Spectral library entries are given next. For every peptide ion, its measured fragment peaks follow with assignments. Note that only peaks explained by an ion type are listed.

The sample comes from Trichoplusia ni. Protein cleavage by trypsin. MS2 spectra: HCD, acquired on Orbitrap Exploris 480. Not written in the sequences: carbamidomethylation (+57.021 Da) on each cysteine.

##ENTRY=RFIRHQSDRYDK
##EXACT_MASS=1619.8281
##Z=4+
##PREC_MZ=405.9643
m/z, Relative intensity, assignment
492.248, 10000, b11+++
130.086, 4365, y1-NH3+
401.708, 4113, precursor-NH3++++
129.102, 3124, y1-H2O+
401.958, 2594, precursor-NH3++++ 13C
520.773, 2515, b8++
399.551, 2367, b9+++
287.185, 2066, b4++
136.076, 2038, Y immonium
355.714, 1959, b5++
147.113, 1658, y1+
291.156, 1202, y4++
590.311, 1056, b9-NH3++
401.463, 950, precursor-H2O++++
556.334, 834, b4-NH3+
417.261, 796, b3+
512.259, 787, b8-NH3++
524.745, 699, y8++
488.915, 679, y11+++
347.202, 670, b5-NH3++
435.200, 667, internal-DRY
419.742, 589, b6++
766.329, 570, y6-NH3+
693.395, 550, b5-NH3+
573.360, 514, b4+
294.168, 487, internal-RH
453.907, 463, b10+++
Reliability: secure

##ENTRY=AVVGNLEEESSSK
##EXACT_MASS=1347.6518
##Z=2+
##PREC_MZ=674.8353
m/z, Relative intensity, assignment
1079.484, 10000, y10+
143.118, 8994, a2+
171.113, 8218, b2+
795.337, 5488, y7+
1178.553, 5112, y11+
666.293, 3020, y6+
908.419, 2568, y8+
1022.463, 2325, y9+
271.139, 2084, internal-VGN
408.208, 1741, y4+
537.252, 1467, y5+
777.327, 1229, y7-H2O+
1062.458, 1097, y10-NH3+
129.102, 903, y1-H2O+
321.176, 871, y3+
270.180, 792, b3+
147.113, 745, y1+
424.220, 710, b5-NH3+
234.145, 671, y2+
1061.481, 616, y10-H2O+
1161.529, 610, y11-NH3+
157.097, 562, internal-VG
200.139, 539, internal-NL-CO
1005.442, 505, y9-NH3+
648.284, 470, y6-H2O+
228.134, 456, internal-NL
172.071, 404, internal-GN
1160.539, 318, y11-H2O+
519.242, 304, y5-H2O+
130.086, 297, y1-NH3+
285.156, 285, internal-GNL
241.082, 276, internal-EE-H2O
259.092, 275, internal-EE
384.226, 275, internal-VGNL
581.268, 272, y11-NH3++
890.406, 250, y8-H2O+
554.330, 249, b6+
327.202, 245, b4+
589.780, 237, y11++
256.166, 222, internal-VVG
Reliability: secure

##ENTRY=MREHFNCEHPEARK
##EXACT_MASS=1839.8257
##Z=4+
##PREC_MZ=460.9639
m/z, Relative intensity, assignment
300.677, 10000, y5++
120.081, 9204, F immonium
600.346, 7949, y5+
554.250, 6904, b4+
503.294, 4377, y4+
374.251, 3130, y3+
1104.435, 3008, b8+
570.764, 2776, y9++
277.629, 2534, b4++
552.721, 2046, b8++
129.102, 1993, y1-H2O+
408.184, 1904, b6++
456.708, 1656, precursor-NH3++++
488.199, 1570, b7++
621.250, 1554, b9++
644.299, 1505, y10++
526.255, 1434, a4+
1076.440, 1373, a8+
417.192, 1222, b3+
513.742, 1217, y8++
562.251, 1093, y9-NH3++
199.108, 1055, internal-PE-CO
583.319, 1019, y5-NH3+
456.957, 1018, precursor-NH3++++ 13C
737.409, 1006, y6+
815.363, 815, b6+
271.122, 740, b2-NH3+
275.080, 730, internal-NC
701.319, 699, b5+
414.503, 692, b9+++
351.163, 667, b5++
389.197, 662, a3+
147.113, 661, y1+
227.102, 637, internal-PE
Reliability: secure